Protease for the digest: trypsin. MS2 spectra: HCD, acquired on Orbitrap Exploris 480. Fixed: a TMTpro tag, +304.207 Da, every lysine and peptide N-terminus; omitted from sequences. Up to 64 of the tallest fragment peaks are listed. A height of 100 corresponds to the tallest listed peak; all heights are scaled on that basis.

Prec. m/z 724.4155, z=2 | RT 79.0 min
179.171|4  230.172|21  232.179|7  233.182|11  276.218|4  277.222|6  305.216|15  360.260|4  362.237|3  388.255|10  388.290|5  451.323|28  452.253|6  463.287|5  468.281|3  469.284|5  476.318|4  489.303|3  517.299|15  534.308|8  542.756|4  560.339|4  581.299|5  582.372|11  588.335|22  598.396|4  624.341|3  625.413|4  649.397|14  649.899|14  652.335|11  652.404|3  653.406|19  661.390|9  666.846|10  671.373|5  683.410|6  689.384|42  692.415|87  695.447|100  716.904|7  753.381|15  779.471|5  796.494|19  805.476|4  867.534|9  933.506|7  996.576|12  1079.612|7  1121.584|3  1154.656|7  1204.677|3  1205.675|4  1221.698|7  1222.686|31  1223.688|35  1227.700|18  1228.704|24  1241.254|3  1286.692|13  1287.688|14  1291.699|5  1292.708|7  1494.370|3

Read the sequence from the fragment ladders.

A neutral mass of 1446.816 Da follows from the precursor at m/z 724.4155 with charge 2+.

y fragments, read from the C-terminus, starting with one water and one proton (19.018):
y1 451.323: +432.305 = K(+304.21)
y2 598.396: +147.073 = F
y3 695.447: +97.051 = P
y4 796.494: +101.047 = T
y5 867.534: +71.040 = A
y6 996.576: +129.042 = E
How far from the last y ion to MH+? 451.25 = M(+15.99) with the terminal +304.21

b ions, from the N-terminus, starting at a proton (1.007):
b1 452.253: +451.246 = M(+15.99) with the terminal +304.21
b2 581.299: +129.046 = E
b3 652.335: +71.036 = A
b4 753.381: +101.046 = T
Remainder from the last b ion to MH+ minus water: 676.43 = a stretch that the mass alone does not identify

The spectrum is assigned to M[Oxidation]EATPFK, calculated mass 1446.804 Da.

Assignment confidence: 0.99
Ion assignments: 695.447 -> y_3, 692.415 -> parent-CH4SO++, 689.384 -> b_4-CH4SO, 451.323 -> y_1, 588.335 -> b_3-CH4SO, 796.494 -> y_4, 305.216 -> cleaved tag, 753.381 -> b_4, 517.299 -> b_2-CH4SO, 996.576 -> y_6, 652.335 -> b_3, 867.534 -> y_5, 933.506 -> b_6-CH4SO, 452.253 -> b_1, 779.471 -> y_4-NH3, 581.299 -> b_2, 598.396 -> y_2, 624.341 -> a_3